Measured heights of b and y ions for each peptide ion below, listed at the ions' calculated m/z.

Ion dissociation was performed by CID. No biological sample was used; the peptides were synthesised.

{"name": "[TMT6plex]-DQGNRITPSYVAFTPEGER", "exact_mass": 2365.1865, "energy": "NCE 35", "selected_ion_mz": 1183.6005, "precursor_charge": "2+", "mass_to_charge": [345.197, 361.183, 587.278, 644.320, 688.326, 730.888, 766.407, 800.421, 835.394, 839.941, 861.944, 890.465, 906.432, 918.966, 947.476, 1003.513, 1005.500, 1011.506, 1014.553, 1096.545, 1168.563, 1352.648, 1453.696, 1460.770, 1531.807, 1566.780, 1678.875, 1779.923], "abundance": [1, 3, 2, 2, 1, 1, 2, 2, 1, 2, 1, 2, 2, 2, 2, 20, 3, 100, 2, 6, 1, 7, 3, 2, 1, 4, 1, 2], "assignment": ["b1", "y3", "y5", "b4", "y6", "b11 2+", "b12 2+", "b5", "y7", "b13 2+", "y15 2+", "b14 2+", "y8", "y16 2+", "y17 2+", "b16 2+", "y9", "y18 2+", "b7", "b18 2+", "y10", "y12", "y13", "b11", "b12", "y14", "b13", "b14"]}

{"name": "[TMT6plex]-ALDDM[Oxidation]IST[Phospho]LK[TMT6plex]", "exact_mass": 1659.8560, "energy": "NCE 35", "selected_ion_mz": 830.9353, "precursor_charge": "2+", "mass_to_charge": [301.207, 376.276, 414.291, 489.360, 529.318, 624.293, 644.345, 757.406, 791.381, 904.465, 1017.525, 1132.552], "abundance": [38, 15, 100, 18, 9, 29, 11, 4, 16, 2, 5, 4], "assignment": ["b1", "y1", "b2", "y2", "b3", "y8 2+", "b4", "y4", "b5", "b6", "y6", "y7"]}

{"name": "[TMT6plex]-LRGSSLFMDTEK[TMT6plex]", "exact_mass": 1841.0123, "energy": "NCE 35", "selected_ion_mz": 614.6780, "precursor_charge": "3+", "mass_to_charge": [343.254, 365.724, 376.276, 422.266, 495.800, 500.255, 505.318, 561.321, 600.313, 606.366, 618.834, 643.409, 669.358, 721.393, 730.441, 733.879, 750.390, 843.525, 852.433, 990.593, 999.502, 1121.634, 1236.661], "abundance": [16, 6, 41, 14, 61, 4, 24, 45, 90, 61, 16, 4, 18, 53, 8, 20, 4, 100, 18, 16, 4, 2, 4], "assignment": ["b1", "b5 2+", "y1", "b6 2+", "b7 2+", "y6 2+", "y2", "b8 2+", "y8 2+", "y3", "b9 2+", "b4", "b10 2+", "y4", "b5", "b11 2+", "y11 2+", "b6", "y5", "b7", "y6", "b8", "b9"]}

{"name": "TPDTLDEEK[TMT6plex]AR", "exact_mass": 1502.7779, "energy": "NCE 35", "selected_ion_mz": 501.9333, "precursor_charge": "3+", "mass_to_charge": [175.119, 366.732, 431.253, 488.767, 528.266, 545.309, 595.833, 643.293, 653.346, 665.340, 701.872], "abundance": [5, 5, 26, 42, 21, 32, 42, 16, 100, 11, 32], "assignment": ["y1", "y4 2+", "y5 2+", "y6 2+", "b5", "y7 2+", "y8 2+", "b6", "y9 2+", "b10 2+", "y10 2+"]}

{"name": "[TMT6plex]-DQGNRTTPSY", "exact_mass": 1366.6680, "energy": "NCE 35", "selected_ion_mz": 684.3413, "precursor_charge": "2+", "mass_to_charge": [269.113, 345.197, 366.166, 400.714, 419.706, 448.217, 451.238, 467.214, 473.256, 501.762, 512.246, 530.277, 550.288, 568.261, 593.804, 644.320, 724.362, 800.421, 838.405, 895.427, 901.469, 1002.517, 1023.485, 1186.601], "abundance": [7, 60, 29, 15, 1, 1, 8, 8, 15, 21, 2, 13, 5, 3, 100, 17, 6, 5, 3, 12, 3, 14, 56, 1], "assignment": ["y2", "b1", "y3", "b5 2+", "y7 2+", "y8 2+", "b6 2+", "y4", "b2", "b7 2+", "y9 2+", "b3", "b8 2+", "y5", "b9 2+", "b4", "y6", "b5", "y7", "y8", "b6", "b7", "y9", "b9"]}

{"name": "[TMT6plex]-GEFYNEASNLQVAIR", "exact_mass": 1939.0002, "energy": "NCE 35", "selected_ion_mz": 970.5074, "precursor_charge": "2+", "mass_to_charge": [287.192, 359.240, 407.251, 416.234, 458.309, 486.285, 550.807, 563.303, 586.367, 607.828, 689.360, 699.451, 726.366, 762.894, 813.494, 827.415, 840.409, 900.526, 1040.489, 1100.606, 1127.521, 1214.649, 1241.564, 1354.648, 1377.712, 1482.706, 1524.781, 1581.775, 1652.812, 1653.823, 1765.896], "abundance": [8, 26, 3, 58, 11, 11, 5, 61, 21, 8, 5, 61, 84, 11, 42, 21, 97, 68, 82, 53, 18, 100, 37, 45, 71, 29, 63, 47, 34, 34, 63], "assignment": ["b1", "y3", "y7 2+", "b2", "y4", "y9 2+", "y10 2+", "b3", "y5", "y11 2+", "y12 2+", "y6", "b4", "y13 2+", "y7", "y14 2+", "b5", "y8", "b7", "y10", "b8", "y11", "b9", "b10", "y12", "b11", "y13", "b12", "b13", "y14", "b14"]}

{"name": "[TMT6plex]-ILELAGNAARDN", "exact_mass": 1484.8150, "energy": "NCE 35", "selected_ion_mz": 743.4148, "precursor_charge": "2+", "mass_to_charge": [343.254, 404.189, 451.228, 456.338, 475.226, 515.749, 546.263, 572.291, 585.381, 619.875, 660.306, 677.388, 698.465, 717.327, 769.502, 788.365, 826.524, 901.449, 940.567, 1011.604, 1030.491, 1082.641, 1143.575, 1238.742], "abundance": [36, 3, 1, 26, 3, 39, 11, 3, 81, 41, 7, 100, 67, 25, 35, 27, 12, 35, 18, 19, 26, 11, 52, 2], "assignment": ["b1", "y3", "y9 2+", "b2", "y4", "y10 2+", "y5", "y11 2+", "b3", "b10 2+", "y6", "b11 2+", "b4", "y7", "b5", "y8", "b6", "y9", "b7", "b8", "y10", "b9", "y11", "b10"]}

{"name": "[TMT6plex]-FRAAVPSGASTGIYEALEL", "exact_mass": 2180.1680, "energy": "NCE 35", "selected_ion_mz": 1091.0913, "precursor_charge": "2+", "mass_to_charge": [377.239, 445.266, 533.340, 543.817, 574.308, 587.333, 604.377, 637.856, 666.367, 675.414, 722.909, 737.372, 774.482, 804.441, 850.456, 868.962, 871.535, 902.976, 904.481, 907.477, 958.567, 961.023, 1008.525, 1015.589, 1025.544, 1166.594, 1173.658, 1274.705, 1331.727, 1407.700, 1444.811, 1506.769, 1577.806, 1607.874, 1736.917, 1804.944, 1807.954], "abundance": [6, 1, 2, 2, 1, 12, 4, 2, 8, 8, 18, 2, 41, 9, 2, 65, 3, 3, 79, 3, 5, 59, 4, 9, 100, 2, 3, 3, 2, 17, 11, 3, 1, 5, 4, 5, 3], "assignment": ["b1", "y4", "b2", "b9 2+", "y5", "b10 2+", "b3", "b11 2+", "b12 2+", "b4", "b13 2+", "y6", "b5", "b14 2+", "y7", "b15 2+", "b6", "y18 2+", "b16 2+", "y8", "b7", "b17 2+", "y9", "b8", "b18 2+", "y11", "b10", "b11", "b12", "y14", "b13", "y15", "y16", "b14", "b15", "y18", "b16"]}

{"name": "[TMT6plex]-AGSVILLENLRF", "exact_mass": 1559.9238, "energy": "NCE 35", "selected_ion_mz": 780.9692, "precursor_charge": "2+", "mass_to_charge": [301.207, 322.187, 358.229, 435.271, 445.261, 544.329, 549.314, 630.869, 657.413, 678.357, 698.430, 770.497, 791.441, 883.581, 904.525, 1012.624, 1017.609, 1116.678, 1126.667, 1203.710, 1239.751, 1260.731], "abundance": [20, 7, 11, 5, 39, 46, 59, 41, 79, 20, 100, 43, 15, 33, 28, 33, 23, 25, 21, 5, 3, 15], "assignment": ["b1", "y2", "b2", "y3", "b3", "b4", "y4", "y11 2+", "b5", "y5", "b11 2+", "b6", "y6", "b7", "y7", "b8", "y8", "y9", "b9", "y10", "b10", "y11"]}